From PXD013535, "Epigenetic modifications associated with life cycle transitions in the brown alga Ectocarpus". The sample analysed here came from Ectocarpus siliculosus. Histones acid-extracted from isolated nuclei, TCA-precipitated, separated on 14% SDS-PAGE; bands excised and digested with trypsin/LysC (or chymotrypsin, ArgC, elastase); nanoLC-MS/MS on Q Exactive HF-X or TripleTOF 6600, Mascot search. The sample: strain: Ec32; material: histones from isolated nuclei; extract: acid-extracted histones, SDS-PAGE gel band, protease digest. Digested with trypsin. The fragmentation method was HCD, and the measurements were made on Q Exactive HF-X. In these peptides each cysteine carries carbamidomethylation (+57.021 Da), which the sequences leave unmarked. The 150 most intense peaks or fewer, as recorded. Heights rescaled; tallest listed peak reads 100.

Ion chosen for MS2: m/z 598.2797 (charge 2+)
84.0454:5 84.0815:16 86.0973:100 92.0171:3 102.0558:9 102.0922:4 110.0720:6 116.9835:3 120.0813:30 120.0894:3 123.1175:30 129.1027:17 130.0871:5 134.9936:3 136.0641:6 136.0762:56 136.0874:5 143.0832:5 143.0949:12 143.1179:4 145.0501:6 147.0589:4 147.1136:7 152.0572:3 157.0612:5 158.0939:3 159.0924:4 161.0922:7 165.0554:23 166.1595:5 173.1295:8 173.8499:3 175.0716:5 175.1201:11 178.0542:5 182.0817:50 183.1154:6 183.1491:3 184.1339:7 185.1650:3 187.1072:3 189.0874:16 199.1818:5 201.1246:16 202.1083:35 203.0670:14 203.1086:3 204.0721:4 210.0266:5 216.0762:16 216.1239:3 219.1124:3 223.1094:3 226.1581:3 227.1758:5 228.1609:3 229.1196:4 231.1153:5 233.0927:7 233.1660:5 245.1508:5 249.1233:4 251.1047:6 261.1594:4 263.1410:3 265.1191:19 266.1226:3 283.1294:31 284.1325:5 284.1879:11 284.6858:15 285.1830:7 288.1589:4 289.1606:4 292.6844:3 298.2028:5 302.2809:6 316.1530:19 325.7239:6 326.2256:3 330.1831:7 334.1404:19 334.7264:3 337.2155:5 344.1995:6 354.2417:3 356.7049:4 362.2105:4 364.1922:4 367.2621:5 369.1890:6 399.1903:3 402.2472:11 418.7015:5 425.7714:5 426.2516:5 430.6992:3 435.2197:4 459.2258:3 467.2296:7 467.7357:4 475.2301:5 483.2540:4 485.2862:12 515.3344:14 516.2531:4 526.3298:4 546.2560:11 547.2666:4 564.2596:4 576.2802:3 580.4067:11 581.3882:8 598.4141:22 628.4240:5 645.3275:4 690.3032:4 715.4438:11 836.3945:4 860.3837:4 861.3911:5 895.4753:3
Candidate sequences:
  SDLFTVYSTY | probable
Calculated monoisotopic mass: 1194.5445 Da; Precursor mass error: +0.3 ppm; Cleavages seen: 4 of 9; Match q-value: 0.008; Protein match: Uncharacterized protein (Esi_0283_0013, D8LK88); Position in protein: 893-902; Precursor neutral mass: 1194.545 Da
Peak labels:
imm L/I 86.0973
imm Y 136.0762
y(1) 182.0817
y(2) 283.1294
imm F 120.0813
b(3) 316.1530
y(2)-H2O 265.1191
b(2) 203.0670
b(5)-H2O 546.2560
internal LFT-H2O 344.1995
a(2) 175.0716
y(2) M+1 284.1325
internal LFT 362.2105
b(2) M+1 204.0721
a(3) 288.1589
b(6)-H2O 645.3275
y(2)-H2O M+1 266.1226